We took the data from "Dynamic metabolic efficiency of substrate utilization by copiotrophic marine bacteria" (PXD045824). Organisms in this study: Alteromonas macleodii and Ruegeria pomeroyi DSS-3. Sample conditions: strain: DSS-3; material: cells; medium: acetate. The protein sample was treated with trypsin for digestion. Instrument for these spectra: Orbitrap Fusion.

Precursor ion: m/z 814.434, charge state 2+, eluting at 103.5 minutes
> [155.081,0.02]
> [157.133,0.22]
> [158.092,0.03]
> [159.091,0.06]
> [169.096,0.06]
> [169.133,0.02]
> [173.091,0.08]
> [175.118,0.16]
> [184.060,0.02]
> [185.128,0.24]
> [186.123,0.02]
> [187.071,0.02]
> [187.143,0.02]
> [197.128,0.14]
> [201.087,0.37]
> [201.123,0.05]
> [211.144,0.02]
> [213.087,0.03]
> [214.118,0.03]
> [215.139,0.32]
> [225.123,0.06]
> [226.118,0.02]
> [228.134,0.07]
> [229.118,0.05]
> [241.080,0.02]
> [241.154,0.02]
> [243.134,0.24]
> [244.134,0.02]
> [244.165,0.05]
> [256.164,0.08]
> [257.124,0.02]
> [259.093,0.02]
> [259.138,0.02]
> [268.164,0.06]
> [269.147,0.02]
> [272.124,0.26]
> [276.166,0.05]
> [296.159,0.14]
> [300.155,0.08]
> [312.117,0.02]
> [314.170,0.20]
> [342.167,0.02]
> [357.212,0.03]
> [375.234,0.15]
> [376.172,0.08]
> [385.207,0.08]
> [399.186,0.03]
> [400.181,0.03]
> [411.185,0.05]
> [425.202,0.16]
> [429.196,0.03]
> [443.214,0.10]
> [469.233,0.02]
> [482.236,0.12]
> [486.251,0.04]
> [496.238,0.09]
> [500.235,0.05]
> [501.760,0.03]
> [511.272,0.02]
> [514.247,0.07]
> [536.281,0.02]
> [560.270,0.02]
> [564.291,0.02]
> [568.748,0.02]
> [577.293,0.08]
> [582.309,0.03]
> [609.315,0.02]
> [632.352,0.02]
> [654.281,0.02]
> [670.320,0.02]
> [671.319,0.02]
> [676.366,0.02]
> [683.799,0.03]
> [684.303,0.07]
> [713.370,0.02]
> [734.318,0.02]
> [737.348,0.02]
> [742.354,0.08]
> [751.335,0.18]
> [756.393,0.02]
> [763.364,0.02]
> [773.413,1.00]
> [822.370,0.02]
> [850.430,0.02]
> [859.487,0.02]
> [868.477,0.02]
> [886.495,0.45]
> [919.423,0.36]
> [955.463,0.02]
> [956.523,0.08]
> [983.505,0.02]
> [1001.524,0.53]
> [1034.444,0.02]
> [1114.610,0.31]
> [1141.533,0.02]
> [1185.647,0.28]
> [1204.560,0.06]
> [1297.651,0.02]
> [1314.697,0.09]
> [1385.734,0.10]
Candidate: ELAEALDLPVSDVTR
Match confidence: confident
Other possibilities: none in contention
Modifications: none
Calculated monoisotopic mass: 1626.8465 Da
Share of listed intensity explained: 74%
Bond coverage: 12 of 14
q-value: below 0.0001
Protein match: Pyruvate, phosphate dikinase (ppdK, Q5LTQ4)
Location: 606-620
Measured neutral mass: 1626.853 Da
Peak identities: 157.133 -> int LA-CO, 158.092 -> y1-NH3, 169.133 -> int PV-CO, 173.091 -> int AE-CO, 175.118 -> y1, 185.128 -> int LA, 197.128 -> int PV, 201.087 -> int AE, 201.123 -> int VT, 211.144 -> int LP, 215.139 -> a2, 225.123 -> b2-H2O, 229.118 -> int LD, 243.134 -> b2, 259.138 -> y2-NH3, 272.124 -> int AEA, 276.166 -> y2, 296.159 -> b3-H2O, 300.155 -> int ALD, 314.170 -> b3, 375.234 -> y3, 385.207 -> int LAEA, 399.186 -> int PVSD, 425.202 -> b4-H2O, 429.196 -> int EALD, 443.214 -> b4, 486.251 -> a5, 496.238 -> b5-H2O, 514.247 -> b5, 560.270 -> y5-NH3, 577.293 -> y5, 609.315 -> b6-H2O, 676.366 -> y6, 742.354 -> b7, 756.393 -> y7-NH3, 773.413 -> y7, 868.477 -> y8-H2O, 886.495 -> y8, 983.505 -> y9-H2O, 1001.524 -> y9, 1114.610 -> y10, 1185.647 -> y11, 1297.651 -> y12-NH3, 1314.697 -> y12, 1385.734 -> y13